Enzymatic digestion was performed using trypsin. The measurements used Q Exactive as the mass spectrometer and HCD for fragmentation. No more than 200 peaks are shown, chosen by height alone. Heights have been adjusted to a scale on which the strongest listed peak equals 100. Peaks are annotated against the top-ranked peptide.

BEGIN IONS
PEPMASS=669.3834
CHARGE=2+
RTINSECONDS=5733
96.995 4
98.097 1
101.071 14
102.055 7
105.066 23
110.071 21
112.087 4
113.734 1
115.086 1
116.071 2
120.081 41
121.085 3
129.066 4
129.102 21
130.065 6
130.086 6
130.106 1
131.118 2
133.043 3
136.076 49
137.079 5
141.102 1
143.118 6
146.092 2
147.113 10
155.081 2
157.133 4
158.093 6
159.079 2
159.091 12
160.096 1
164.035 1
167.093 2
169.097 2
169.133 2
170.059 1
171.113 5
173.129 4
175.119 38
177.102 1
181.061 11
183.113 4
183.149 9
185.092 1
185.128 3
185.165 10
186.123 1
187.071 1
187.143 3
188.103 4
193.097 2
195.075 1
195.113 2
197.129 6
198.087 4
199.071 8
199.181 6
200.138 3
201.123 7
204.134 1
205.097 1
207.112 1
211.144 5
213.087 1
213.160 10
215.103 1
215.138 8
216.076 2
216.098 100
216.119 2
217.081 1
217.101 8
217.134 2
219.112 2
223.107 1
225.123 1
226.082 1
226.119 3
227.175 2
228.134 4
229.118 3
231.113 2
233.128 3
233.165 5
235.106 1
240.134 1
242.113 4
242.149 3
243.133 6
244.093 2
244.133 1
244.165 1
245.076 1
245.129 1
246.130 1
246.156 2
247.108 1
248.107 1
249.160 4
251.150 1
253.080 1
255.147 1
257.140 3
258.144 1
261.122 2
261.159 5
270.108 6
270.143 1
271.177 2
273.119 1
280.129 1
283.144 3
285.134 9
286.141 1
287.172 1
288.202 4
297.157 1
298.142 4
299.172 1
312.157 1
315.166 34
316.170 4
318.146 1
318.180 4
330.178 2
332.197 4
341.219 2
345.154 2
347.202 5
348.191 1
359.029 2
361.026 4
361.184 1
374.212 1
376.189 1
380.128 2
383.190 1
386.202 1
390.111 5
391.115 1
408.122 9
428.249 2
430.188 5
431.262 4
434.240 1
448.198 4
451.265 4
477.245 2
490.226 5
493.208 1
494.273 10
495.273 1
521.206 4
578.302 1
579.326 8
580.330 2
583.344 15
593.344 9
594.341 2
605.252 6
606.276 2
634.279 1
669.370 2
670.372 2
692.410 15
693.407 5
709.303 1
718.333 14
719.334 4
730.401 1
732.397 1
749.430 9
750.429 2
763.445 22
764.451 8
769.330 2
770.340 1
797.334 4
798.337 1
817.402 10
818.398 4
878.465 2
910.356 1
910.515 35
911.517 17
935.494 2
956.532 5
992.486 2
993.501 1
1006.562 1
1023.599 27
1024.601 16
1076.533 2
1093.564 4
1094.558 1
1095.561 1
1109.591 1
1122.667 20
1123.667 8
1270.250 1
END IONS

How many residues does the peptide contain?
Residues: 12.

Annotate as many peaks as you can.
- y1 +R, 175.119
- y2 +A, 246.156
- y3 +T, 347.202
- y4 +F, 494.273
- y5 +V, 593.344
- y6 +V, 692.410
- y7 +A, 763.445
- y8 +F, 910.515
- y9 +L, 1023.599
- y10 +V, 1122.667
- b2 +SQ, 216.098
- b3 +V, 315.166
- b4 +L, 428.249
- y1-NH3, 158.093
- y3-NH3, 330.178
- y4-NH3, 477.245
- b2-H2O, 198.087
- b2-NH3, 199.071
- b3-H2O, 297.157
- b3-NH3, 298.142
- a2, 188.103
- a3, 287.172
- internal AV-CO, 143.118
- internal AV, 171.113
- internal VL-CO, 185.165
- internal QV-CO, 200.138
- internal VL, 213.160
- internal FA, 219.112
- internal QV, 228.134
- internal LF-CO, 233.165
- internal LF, 261.159
- internal FAV, 318.180
- internal LFA, 332.197
- internal QVL, 341.219
- internal VFT, 348.191
- internal VLFA, 431.262
- Q immonium, 101.071
- R-NH3 immonium, 112.087
- F immonium, 120.081
- F immonium 13C, 121.085
- b2 13C, 217.101
- b3 13C, 316.170
- y4 13C, 495.273
- y5 13C, 594.341
- y6 13C, 693.407
- y7 13C, 764.451
- y8 13C, 911.517
- y9 13C, 1024.601
- y10 13C, 1123.667

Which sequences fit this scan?
SQVLFAVVFTAR
Match probability: 0.99
Other possibilities: -